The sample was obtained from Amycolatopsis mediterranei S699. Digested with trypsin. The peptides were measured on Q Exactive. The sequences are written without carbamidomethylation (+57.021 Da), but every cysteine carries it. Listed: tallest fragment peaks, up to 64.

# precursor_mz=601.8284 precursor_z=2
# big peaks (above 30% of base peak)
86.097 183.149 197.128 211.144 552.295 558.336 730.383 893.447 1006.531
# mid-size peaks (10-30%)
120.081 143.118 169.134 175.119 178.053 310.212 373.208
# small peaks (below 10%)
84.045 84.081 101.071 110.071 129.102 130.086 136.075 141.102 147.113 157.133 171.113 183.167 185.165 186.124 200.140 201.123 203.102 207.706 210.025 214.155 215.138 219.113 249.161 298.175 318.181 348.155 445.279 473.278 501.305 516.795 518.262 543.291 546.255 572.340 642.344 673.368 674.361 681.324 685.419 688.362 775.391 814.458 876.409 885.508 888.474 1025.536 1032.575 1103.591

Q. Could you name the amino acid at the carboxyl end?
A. Arginine, symbol R.

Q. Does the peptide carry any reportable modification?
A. No.

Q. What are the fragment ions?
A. y1 at 175.119, y5 at 558.336, y6 at 673.368, y7 at 730.383, y8 at 893.447, y9 at 1006.531, y10 at 1103.591, y10^2+ at 552.295, b2 at 197.128, b3 at 310.212, b4 at 473.278, y10-H2O^2+ at 543.291, a2 at 169.134, a4 at 445.279, int GL-CO at 143.118, int GL at 171.113, int PL-CO at 183.149, int PL at 211.144, int PLYGD at 546.255, imm(L/I) at 86.097, imm(Y) at 136.075

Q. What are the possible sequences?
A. {"VPLYGDGLNVR": "very strong, 99%"}